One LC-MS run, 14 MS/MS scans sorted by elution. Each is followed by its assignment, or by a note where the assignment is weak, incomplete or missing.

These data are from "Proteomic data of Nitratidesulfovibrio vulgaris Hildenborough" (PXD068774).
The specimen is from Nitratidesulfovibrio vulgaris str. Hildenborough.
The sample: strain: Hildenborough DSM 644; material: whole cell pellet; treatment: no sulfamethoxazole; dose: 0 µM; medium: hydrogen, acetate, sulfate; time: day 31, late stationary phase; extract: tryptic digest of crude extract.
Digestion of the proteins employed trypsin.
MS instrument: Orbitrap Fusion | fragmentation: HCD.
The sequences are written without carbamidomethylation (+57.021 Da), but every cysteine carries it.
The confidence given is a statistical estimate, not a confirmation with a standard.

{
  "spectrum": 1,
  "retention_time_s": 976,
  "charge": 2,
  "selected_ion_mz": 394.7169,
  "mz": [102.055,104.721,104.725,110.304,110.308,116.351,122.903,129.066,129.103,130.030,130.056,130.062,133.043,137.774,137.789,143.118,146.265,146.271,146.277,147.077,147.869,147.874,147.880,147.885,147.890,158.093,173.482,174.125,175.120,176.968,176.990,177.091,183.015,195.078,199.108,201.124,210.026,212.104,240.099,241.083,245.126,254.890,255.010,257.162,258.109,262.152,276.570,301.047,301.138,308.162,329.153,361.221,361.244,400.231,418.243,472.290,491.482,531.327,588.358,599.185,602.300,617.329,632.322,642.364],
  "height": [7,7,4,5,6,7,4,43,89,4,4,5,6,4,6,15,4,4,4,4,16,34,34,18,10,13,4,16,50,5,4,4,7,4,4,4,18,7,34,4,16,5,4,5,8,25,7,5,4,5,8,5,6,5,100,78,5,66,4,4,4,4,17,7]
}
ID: EQIGVSR
How sure: confident, 98%
Theoretical neutral mass: 787.4188 Da
Error: +0.5 ppm
Bonds covered: 5 of 6
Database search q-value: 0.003
Protein match: Ribonuclease G (DVU_3055, Q726Q1)
Position in protein: 144-150
What each peak is: a1 = 102.055; y1-NH3 = 158.093; y1 = 175.120; b2-H2O = 240.099; b2-NH3 = 241.083; y2-NH3 = 245.126; y5-H2O 2+ = 257.162; b2 = 258.109; y2 = 262.152; y3 = 361.221; y4-H2O = 400.231; y4 = 418.243; y5 = 531.327; y6-NH3 = 642.364

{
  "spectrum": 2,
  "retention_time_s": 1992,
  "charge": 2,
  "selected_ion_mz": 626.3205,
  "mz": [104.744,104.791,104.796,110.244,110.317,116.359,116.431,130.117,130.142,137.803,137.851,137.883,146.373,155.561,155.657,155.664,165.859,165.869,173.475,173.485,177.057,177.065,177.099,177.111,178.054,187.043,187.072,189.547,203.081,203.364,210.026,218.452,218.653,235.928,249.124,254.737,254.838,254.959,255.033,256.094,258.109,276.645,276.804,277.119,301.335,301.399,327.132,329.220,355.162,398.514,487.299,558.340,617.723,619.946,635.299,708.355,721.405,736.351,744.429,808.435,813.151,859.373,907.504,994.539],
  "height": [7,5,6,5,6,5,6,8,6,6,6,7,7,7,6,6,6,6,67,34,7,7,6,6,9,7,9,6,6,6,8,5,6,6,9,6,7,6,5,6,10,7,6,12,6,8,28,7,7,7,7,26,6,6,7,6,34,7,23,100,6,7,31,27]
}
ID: ADASVSYAALQR
How sure: confident, 99%
Theoretical neutral mass: 1250.6255 Da
Error: +0.7 ppm
Bonds covered: 7 of 11
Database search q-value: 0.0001
Protein match: CusB-like barrel-sandwich hybrid domain-containing protein (DVU_2636, Q728G7)
Position in protein: 134-145
What each peak is: b2 = 187.072; b3 = 258.109; b4-H2O = 327.132; y4 = 487.299; y5 = 558.340; y6 = 721.405; y7 = 808.435; y8 = 907.504; y9 = 994.539

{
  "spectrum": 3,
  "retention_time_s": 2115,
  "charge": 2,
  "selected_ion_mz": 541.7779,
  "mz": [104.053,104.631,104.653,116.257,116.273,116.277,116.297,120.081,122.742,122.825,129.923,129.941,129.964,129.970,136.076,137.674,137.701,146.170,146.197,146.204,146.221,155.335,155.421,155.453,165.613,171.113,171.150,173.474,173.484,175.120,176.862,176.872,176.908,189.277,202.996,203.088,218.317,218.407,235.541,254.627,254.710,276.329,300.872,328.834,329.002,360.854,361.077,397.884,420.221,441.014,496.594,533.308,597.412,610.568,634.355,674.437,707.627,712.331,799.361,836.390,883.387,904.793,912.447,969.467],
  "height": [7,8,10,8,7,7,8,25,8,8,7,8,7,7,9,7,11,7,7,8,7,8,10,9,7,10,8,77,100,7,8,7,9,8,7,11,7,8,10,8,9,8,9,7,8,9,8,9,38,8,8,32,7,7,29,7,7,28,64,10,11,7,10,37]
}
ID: LGLSSEASYR
How sure: confident, 99%
Theoretical neutral mass: 1081.5404 Da
Error: +0.8 ppm
Bonds covered: 5 of 9
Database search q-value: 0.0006
Protein match: Phenylalanine--tRNA ligase beta subunit (pheT, Q728S0)
Position in protein: 352-361
What each peak is: Y immonium = 136.076; b2 = 171.113; y1 = 175.120; y6 = 712.331; y7 = 799.361; y8 = 912.447; y9 = 969.467

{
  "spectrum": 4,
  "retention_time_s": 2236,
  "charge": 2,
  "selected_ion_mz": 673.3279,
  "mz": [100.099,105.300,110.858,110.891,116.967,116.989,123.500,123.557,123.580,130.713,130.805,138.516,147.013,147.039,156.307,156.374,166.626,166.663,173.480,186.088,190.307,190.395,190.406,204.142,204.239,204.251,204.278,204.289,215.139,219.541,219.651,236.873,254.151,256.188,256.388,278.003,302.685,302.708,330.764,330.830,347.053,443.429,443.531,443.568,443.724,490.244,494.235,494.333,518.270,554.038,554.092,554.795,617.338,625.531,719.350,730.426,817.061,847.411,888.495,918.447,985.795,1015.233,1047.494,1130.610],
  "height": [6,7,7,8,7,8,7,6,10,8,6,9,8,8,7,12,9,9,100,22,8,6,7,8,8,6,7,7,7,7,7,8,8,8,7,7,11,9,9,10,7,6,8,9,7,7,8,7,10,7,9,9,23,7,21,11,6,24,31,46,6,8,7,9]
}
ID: ANLEAGAPDANFR
How sure: fairly confident, 90%
Theoretical neutral mass: 1344.6422 Da
Error: -0.7 ppm
Bonds covered: 5 of 12
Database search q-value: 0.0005
Protein match: Flagellar M-ring protein (fliF, Q72FA1)
Position in protein: 304-316
What each peak is: b2 = 186.088; y4-NH3 = 490.244; y6 = 719.350; y8 = 847.411; y9 = 918.447; y10 = 1047.494

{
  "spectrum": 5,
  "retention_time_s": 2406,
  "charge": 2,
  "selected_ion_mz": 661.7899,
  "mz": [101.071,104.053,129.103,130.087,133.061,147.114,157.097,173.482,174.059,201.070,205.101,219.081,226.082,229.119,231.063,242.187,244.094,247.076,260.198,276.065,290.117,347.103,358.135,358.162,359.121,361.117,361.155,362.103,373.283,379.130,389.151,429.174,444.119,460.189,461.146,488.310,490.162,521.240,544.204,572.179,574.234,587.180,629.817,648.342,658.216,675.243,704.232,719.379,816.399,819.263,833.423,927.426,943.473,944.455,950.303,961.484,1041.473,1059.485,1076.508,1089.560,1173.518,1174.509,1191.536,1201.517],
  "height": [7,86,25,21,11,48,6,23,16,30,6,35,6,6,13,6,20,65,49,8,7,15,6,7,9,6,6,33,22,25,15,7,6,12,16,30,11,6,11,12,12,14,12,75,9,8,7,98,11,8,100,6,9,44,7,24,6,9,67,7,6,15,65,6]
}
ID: MDDQNACDILK
How sure: confident, 99%
Theoretical neutral mass: 1321.5642 Da
Error: +0.8 ppm
Bonds covered: 10 of 10
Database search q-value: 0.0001
Protein match: Glycerol-3-phosphate dehydrogenase (DVU_3132, Q726H6)
Position in protein: 240-250
What each peak is: Q immonium = 101.071; M immonium = 104.053; y1-H2O = 129.103; y1-NH3 = 130.087; y1 = 147.114; a2 = 219.081; DI internal = 229.119; DD internal = 231.063; y2-H2O = 242.187; DQ internal = 244.094; b2 = 247.076; y2 = 260.198; CD internal = 276.065; ACD internal = 347.103; DQN internal = 358.135; DDQ internal = 359.121; b3 = 362.103; y3 = 373.283; CDI internal = 389.151; DQNA internal = 429.174; ACDI internal = 460.189; NACD internal = 461.146; y4 = 488.310; b4 = 490.162; b5-NH3 = 587.180; y5 = 648.342; b6-NH3 = 658.216; b6 = 675.243; y6 = 719.379; y7-NH3 = 816.399; y7 = 833.423; y8-H2O = 943.473; y8-NH3 = 944.455; b8 = 950.303; y8 = 961.484; y9-NH3 = 1059.485; y9 = 1076.508; y10-H2O = 1173.518; y10-NH3 = 1174.509; y10 = 1191.536

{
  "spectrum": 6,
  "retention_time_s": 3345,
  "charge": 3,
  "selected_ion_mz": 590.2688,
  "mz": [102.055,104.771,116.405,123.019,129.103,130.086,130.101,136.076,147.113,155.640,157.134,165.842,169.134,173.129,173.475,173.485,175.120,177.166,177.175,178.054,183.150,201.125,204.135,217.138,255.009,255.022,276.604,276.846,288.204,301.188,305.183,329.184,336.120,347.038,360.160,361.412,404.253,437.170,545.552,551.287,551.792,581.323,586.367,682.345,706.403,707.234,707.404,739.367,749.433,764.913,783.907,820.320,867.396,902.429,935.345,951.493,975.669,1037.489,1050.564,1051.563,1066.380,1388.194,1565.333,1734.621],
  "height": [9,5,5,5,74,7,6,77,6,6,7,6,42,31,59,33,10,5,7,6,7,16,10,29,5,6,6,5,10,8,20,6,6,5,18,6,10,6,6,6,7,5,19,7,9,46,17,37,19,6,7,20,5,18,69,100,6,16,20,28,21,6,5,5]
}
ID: YSISDTAEYGDYVTGK
How sure: fairly confident, 90%
Theoretical neutral mass: 1767.7839 Da
Error: +0.4 ppm
Bonds covered: 7 of 15
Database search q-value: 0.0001
Protein match: Ketol-acid reductoisomerase (NADP(+)) (ilvC, Q72CA6)
Position in protein: 248-263
What each peak is: E immonium = 102.055; y1-H2O = 129.103; y1-NH3 = 130.086; Y immonium = 136.076; y1 = 147.113; y2 = 204.135; y3 = 305.183; y4 = 404.253; y6 = 682.345; y7 = 739.367; y8 = 902.429

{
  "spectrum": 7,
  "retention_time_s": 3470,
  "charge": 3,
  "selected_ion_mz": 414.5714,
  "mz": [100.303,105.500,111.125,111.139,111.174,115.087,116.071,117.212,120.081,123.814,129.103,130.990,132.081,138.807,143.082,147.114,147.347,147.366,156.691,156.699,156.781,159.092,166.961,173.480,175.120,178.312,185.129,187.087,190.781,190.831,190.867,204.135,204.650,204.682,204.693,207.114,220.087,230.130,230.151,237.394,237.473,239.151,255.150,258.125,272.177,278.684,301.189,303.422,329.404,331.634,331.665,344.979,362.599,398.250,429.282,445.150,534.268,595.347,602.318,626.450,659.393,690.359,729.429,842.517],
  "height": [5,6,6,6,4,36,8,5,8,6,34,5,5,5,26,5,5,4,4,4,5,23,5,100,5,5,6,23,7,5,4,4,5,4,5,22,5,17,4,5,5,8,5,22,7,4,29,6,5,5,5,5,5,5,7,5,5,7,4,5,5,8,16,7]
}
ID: AAAWLATQKPGK
How sure: confident, 99%
Theoretical neutral mass: 1240.6928 Da
Error: -0.4 ppm
Bonds covered: 7 of 11
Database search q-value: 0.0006
Protein match: 4-hydroxy-tetrahydrodipicolinate reductase (dapB, Q72BM6)
Position in protein: 240-251
What each peak is: a2 = 115.087; y1-H2O = 129.103; b2 = 143.082; y1 = 147.114; W immonium = 159.092; y2 = 204.135; y3 = 301.189; y4 = 429.282; y7 = 729.429; y8 = 842.517

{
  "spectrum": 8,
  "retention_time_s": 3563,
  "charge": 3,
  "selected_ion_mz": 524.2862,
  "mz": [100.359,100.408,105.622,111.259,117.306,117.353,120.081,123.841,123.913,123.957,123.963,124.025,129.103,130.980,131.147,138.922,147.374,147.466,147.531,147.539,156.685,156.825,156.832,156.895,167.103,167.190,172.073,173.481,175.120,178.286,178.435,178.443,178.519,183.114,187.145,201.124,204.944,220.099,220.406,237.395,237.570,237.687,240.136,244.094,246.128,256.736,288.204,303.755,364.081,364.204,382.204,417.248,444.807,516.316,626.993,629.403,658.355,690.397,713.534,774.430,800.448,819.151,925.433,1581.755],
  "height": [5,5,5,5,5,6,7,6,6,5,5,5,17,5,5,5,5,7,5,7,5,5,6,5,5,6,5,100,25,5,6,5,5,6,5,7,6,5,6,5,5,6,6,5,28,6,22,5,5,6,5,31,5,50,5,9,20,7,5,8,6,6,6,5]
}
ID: EVVKDEAGNIVELR
How sure: fairly confident, 90%
Theoretical neutral mass: 1569.8362 Da
Error: +0.3 ppm
Bonds covered: 5 of 13
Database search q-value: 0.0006
Protein match: Glutamine--tRNA ligase (glnS, Q727A5)
Position in protein: 433-446
What each peak is: y1 = 175.120; a2 = 201.124; y2 = 288.204; y3 = 417.248; y4 = 516.316; y5 = 629.403; b9-NH3 = 925.433

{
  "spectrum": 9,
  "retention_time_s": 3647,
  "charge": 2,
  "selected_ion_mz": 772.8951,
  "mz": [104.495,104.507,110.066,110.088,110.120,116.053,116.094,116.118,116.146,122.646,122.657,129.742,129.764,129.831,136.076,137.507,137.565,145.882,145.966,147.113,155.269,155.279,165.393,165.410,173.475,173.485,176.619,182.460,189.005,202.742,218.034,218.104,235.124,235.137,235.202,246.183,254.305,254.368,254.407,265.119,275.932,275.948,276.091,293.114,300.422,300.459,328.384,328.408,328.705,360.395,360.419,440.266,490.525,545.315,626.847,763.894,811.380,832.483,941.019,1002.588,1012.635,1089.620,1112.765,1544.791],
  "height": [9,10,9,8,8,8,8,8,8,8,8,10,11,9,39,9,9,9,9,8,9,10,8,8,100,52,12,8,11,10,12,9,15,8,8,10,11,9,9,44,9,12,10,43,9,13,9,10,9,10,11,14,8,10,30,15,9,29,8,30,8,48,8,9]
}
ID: EYYSGLTEKVEVK
How sure: confident, 98%
Theoretical neutral mass: 1543.7770 Da
Error: -0.9 ppm
Bonds covered: 6 of 12
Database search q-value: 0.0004
Protein match: sulfate adenylyltransferase (sat, Q72CI8)
Position in protein: 405-417
What each peak is: Y immonium = 136.076; y1 = 147.113; y2 = 246.183; a2 = 265.119; b2 = 293.114; y10 2+ = 545.315; y11 2+ = 626.847; parent-H2O 2+ = 763.894; y7 = 832.483; y9 = 1002.588; y10 = 1089.620; parent = 1544.791

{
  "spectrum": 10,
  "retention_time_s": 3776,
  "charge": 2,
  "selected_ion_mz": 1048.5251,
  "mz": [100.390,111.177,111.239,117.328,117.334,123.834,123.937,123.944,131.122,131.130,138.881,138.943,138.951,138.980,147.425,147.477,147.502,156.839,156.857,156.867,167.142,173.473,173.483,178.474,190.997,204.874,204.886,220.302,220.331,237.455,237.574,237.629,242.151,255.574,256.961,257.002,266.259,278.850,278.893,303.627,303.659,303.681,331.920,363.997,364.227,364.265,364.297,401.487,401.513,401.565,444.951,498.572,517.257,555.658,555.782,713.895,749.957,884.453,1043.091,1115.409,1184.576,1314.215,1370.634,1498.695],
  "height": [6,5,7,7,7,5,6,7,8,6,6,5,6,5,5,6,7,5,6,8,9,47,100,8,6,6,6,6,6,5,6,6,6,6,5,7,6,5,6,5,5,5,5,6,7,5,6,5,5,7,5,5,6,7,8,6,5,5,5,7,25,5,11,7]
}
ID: AAVLAATGAGEPEAGELAPNMR
How sure: tentative, 60%
Lower-ranked matches: anything else [tentative, 40%]
What each peak is: b3 = 242.151; y4 = 517.257; y11 = 1184.576; y13 = 1370.634; y15 = 1498.695

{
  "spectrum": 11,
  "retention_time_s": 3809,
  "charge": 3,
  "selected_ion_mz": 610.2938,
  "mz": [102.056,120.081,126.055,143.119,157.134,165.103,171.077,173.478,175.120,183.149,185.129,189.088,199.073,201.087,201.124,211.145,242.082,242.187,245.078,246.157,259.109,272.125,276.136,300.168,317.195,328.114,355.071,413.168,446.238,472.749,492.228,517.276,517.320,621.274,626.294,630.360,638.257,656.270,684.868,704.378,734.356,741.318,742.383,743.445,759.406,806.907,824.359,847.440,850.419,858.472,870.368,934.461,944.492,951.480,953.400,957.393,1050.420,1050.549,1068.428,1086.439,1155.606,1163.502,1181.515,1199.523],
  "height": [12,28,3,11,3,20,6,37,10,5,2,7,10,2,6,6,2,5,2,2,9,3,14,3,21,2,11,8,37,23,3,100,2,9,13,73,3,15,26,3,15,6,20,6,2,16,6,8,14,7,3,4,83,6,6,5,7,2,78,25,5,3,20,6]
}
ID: ESEDGRPAEDILAEAAR
How sure: confident, 99%
Theoretical neutral mass: 1827.8599 Da
Error: -0.2 ppm
Bonds covered: 13 of 16
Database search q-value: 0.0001
Protein match: YkgJ family cysteine cluster protein (DVU_3274, Q725Z9)
Position in protein: 96-112
What each peak is: a1 = 102.056; LA-CO internal = 157.134; y1 = 175.120; LA internal = 185.129; a2 = 189.088; b2-H2O = 199.073; AE internal = 201.087; ED internal = 245.078; y2 = 246.157; AEA internal = 272.125; y3-NH3 = 300.168; y3 = 317.195; b3-H2O = 328.114; PAED internal = 413.168; y4 = 446.238; y5 = 517.276; y6 = 630.360; b6-H2O = 656.270; y13 2+ = 684.868; y14 2+ = 742.383; y7 = 743.445; y15 2+ = 806.907; b8-H2O = 824.359; y16 2+ = 850.419; y8 = 858.472; b9-H2O = 953.400; b10-H2O = 1068.428; b10 = 1086.439; y11 = 1155.606; b11-H2O = 1181.515; b11 = 1199.523
Another precursor seems to contribute: FQPLLEEGMR, 2+, precursor 610.31. Ions: b2 = 276.136; y4 = 492.228; y5 = 621.274; y6 = 734.356; y7 = 847.440; y8 = 944.492

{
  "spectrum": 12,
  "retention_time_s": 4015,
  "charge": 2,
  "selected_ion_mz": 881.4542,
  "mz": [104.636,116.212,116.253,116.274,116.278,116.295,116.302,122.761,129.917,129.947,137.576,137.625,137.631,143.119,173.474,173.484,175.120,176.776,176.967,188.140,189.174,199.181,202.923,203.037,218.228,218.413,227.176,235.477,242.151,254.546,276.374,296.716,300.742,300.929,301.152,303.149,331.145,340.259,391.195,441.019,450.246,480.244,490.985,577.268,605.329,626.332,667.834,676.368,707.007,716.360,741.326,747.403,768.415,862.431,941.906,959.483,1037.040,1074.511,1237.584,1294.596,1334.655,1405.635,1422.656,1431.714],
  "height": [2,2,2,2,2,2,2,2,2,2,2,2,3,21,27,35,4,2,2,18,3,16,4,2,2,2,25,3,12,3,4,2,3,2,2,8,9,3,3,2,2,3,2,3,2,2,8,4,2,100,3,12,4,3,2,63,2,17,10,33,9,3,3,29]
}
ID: LILQGYDPDAATLSER
How sure: confident, 99%
Theoretical neutral mass: 1760.8945 Da
Error: -0.4 ppm
Bonds covered: 12 of 15
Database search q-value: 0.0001
Protein match: RNA polymerase sigma factor (DVU_1584, Q72BQ0)
Position in protein: 208-223
What each peak is: y1 = 175.120; a2 = 199.181; b2 = 227.176; b3 = 340.259; y3 = 391.195; y9 2+ = 480.244; y5 = 605.329; y6 = 676.368; y7 = 747.403; y8 = 862.431; y9 = 959.483; y10 = 1074.511; y11 = 1237.584; y12 = 1294.596; y13-NH3 = 1405.635; y13 = 1422.656

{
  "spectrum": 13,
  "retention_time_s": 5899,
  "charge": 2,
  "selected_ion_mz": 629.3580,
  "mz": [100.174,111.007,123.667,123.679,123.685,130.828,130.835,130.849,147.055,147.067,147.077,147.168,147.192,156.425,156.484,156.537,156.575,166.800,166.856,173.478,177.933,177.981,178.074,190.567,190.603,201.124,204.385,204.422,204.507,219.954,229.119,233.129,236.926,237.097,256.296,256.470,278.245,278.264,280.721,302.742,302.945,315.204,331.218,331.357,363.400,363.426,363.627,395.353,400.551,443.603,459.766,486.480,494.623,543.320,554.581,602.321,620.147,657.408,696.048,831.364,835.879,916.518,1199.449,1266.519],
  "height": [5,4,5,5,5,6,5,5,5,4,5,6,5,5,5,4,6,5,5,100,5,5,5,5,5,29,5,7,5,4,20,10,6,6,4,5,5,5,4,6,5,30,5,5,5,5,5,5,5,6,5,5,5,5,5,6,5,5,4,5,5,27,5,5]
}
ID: DLLPYLLDPAK
How sure: confident, 99%
Theoretical neutral mass: 1256.7016 Da
Error: -0.2 ppm
Bonds covered: 5 of 10
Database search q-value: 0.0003
Protein match: CBS domain containing protein (Dvul_1330, A0A0H3A9Z9)
Position in protein: 111-121
What each peak is: a2 = 201.124; b2 = 229.119; y3 = 315.204; y5 = 543.320; b5 = 602.321; y8 = 916.518

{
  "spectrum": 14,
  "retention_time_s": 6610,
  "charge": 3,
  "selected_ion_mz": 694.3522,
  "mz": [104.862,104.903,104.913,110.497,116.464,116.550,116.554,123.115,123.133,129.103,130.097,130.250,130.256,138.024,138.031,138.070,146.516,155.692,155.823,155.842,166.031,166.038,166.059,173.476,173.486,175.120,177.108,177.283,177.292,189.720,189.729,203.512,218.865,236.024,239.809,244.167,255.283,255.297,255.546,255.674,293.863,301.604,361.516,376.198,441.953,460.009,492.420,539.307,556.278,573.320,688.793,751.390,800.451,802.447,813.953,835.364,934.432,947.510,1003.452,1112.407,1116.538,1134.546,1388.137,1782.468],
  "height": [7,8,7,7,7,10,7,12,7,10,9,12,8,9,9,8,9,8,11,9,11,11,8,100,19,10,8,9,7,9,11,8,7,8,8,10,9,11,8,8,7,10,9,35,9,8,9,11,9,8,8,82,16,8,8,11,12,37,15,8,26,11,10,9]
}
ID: [-17.0265]-QEADTHGLVSLPVPDHLGGR
How sure: fairly confident, 90%
Theoretical neutral mass: 2080.0338 Da
Error: +0.5 ppm
Bonds covered: 6 of 19
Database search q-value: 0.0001
Protein match: Glucose-6-phosphate isomerase (pgi, Q725H4)
Position in protein: 179-198
What each peak is: y1 = 175.120; y7 2+ = 376.198; y5 = 539.307; y7 = 751.390; b8 = 835.364; b9 = 934.432; y9 = 947.510; b10-H2O = 1003.452; b11-H2O = 1116.538; b11 = 1134.546